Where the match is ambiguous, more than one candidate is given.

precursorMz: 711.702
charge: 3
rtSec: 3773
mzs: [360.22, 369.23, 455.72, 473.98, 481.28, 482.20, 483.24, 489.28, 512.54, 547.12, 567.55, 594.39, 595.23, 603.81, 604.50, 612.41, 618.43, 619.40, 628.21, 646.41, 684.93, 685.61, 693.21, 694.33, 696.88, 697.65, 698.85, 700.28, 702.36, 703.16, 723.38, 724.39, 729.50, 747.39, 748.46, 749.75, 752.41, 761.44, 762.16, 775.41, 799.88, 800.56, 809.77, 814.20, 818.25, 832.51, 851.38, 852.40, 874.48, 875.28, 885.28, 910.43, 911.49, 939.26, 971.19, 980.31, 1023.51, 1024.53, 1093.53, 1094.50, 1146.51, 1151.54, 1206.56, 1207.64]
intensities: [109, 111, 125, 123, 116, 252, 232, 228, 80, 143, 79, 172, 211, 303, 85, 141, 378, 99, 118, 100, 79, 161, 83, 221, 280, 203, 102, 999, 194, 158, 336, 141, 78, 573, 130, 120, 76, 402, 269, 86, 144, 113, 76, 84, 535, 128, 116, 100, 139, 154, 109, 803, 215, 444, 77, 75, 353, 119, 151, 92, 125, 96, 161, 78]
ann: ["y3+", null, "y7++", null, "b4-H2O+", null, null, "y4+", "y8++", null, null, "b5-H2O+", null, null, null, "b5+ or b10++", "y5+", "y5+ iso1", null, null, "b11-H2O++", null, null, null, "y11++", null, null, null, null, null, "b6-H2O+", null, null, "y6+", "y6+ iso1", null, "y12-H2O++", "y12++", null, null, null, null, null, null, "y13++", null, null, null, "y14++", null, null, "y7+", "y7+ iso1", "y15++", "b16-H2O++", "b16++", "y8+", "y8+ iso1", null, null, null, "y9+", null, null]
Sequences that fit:
- QQELLEKLQLYEEENAR, probability 99%
Elemental formula: C92H149N25O33
Intensity explained: 50%
Bond coverage: 13 of 16
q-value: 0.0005
Observed mass: 2132.084 Da
Residues whose order the peaks leave open: K7-L8, N15-A16

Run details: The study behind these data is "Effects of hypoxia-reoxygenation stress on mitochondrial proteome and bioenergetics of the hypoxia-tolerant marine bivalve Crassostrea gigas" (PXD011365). This one is from Magallana gigas. Recorded for this sample: material: gill mitochondria. Enzymatic digestion was performed using trypsin. Fragmentation type: CID. Low-resolution MS/MS; allow 0.5 m/z on fragment masses.